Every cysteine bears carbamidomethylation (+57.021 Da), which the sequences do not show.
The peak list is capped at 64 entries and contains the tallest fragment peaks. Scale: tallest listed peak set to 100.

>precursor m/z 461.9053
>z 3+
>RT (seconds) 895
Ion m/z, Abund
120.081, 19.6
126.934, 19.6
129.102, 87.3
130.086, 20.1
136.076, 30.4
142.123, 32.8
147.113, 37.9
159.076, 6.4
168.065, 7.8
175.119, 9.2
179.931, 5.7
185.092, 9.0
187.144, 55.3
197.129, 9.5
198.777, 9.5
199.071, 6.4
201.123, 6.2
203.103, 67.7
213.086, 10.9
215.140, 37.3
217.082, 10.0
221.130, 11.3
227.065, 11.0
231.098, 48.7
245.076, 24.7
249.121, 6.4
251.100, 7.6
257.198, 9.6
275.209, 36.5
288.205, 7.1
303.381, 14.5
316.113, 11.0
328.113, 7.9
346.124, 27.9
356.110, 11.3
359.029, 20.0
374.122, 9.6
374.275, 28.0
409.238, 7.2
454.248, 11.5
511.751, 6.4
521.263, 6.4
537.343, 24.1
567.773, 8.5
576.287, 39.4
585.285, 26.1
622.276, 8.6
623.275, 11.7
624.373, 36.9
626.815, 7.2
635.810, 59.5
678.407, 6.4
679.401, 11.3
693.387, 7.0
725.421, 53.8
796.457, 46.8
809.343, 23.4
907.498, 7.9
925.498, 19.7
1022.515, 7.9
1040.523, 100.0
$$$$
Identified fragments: 1040.52 = y9 | 129.10 = y1-H2O | 203.10 = int. TE-CO | 635.81 = y11++ | 187.14 = a2 | 725.42 = y6 | 231.10 = int. TE | 796.46 = y7 | 576.29 = y10-H2O++ | 147.11 = y1 | 215.14 = b2 | 624.37 = y5 | 275.21 = y2 | 136.08 = immonium Y | 374.28 = y3 | 346.12 = int. TED | 585.29 = y10++ | 245.08 = int. ED | 537.34 = y4 | 130.09 = y1-NH3 | 925.50 = y8 | 454.25 = y8-H2O++ | 356.11 = int. EDE-H2O | 227.07 = int. ED-H2O | 316.11 = int. DEA | 213.09 = int. TE-H2O | 217.08 = int. ED-CO | 257.20 = y2-H2O | 374.12 = int. EDE | 197.13 = b2-H2O | 328.11 = int. TED-H2O | 1022.52 = y9-H2O | 907.50 = y8-H2O | 251.10 = int. SY | 626.82 = y11-H2O++
First choice: ITEDEATSYVKK
Confidence in the match: 0.99
PTMs: none
Monoisotopic mass: 1382.6929 Da
Mass error: +0.8 ppm
Bond coverage: 11 of 11
Protein match: cAMP-dependent protein kinase type I-alpha regulatory subunit (PRKAR1A, A0A2B4RPG0)
Protein's organism: Stylophora pistillata
Order not shown by the fragments: none

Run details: Digestion protease: trypsin. Fragmented by HCD.